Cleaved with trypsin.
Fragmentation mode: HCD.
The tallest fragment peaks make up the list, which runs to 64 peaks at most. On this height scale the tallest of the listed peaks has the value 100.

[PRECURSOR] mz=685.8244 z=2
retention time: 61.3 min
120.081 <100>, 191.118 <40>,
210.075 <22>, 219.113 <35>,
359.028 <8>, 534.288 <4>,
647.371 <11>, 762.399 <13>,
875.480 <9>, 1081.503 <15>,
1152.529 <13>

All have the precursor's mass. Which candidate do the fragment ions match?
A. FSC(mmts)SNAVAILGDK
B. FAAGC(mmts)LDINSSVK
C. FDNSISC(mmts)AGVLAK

Candidate B, FAAGC(mmts)LDINSSVK.

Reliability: 99%
Assignments:
120.08: imm. F
191.12: a_2+
219.11: b_2+
534.29: y_5+
647.37: y_6+
762.40: y_7+
875.48: y_8+
1081.50: y_10+
1152.53: y_11+